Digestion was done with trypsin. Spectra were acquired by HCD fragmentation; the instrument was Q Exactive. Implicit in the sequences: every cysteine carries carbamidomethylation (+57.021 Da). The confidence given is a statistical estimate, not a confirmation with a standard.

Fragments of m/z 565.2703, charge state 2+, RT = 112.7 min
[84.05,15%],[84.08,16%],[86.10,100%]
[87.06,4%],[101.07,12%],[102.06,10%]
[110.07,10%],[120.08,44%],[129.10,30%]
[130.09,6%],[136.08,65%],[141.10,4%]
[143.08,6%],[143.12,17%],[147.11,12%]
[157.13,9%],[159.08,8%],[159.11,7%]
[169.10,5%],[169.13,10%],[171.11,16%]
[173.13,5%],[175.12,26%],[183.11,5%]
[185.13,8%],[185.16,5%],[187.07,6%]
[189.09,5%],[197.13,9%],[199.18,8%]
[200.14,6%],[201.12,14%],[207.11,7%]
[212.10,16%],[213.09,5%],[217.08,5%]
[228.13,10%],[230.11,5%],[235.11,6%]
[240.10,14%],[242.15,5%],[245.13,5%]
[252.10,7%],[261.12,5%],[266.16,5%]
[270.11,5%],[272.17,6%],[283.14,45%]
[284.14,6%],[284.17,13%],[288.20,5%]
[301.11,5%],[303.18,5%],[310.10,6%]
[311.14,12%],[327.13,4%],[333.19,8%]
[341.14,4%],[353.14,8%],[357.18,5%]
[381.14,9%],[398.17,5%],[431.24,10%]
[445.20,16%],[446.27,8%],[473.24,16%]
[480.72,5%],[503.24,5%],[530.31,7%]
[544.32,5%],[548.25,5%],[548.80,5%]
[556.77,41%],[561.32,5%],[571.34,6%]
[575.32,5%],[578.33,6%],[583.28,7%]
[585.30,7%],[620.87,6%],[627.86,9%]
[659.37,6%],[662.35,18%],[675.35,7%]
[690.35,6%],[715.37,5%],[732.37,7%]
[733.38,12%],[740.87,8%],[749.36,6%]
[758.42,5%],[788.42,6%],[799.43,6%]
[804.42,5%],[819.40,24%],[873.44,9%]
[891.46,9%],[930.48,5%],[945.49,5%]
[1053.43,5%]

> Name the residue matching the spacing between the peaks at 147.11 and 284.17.
Gap of 137.06 observed, consistent with residue mass 137.06 for histidine (H).

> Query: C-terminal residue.
Residue: lysine (K).

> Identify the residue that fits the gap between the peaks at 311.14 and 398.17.
The observed gap, 87.03, agrees with the residue mass of serine (S), 87.03.

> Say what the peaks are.
147.11 -> y(1) | 284.17 -> y(2) | 585.30 -> y(5) | 732.37 -> y(6) | 819.40 -> y(7) | 311.14 -> b(2) | 398.17 -> b(3) | 129.10 -> y(1)-H2O | 130.09 -> y(1)-NH3 | 266.16 -> y(2)-H2O | 283.14 -> a(2) | 84.08 -> Imm-K-NH3 | 110.07 -> Imm-H | 120.08 -> Imm-F | 136.08 -> Imm-Y

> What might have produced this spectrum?
YFSFSVDHK, firm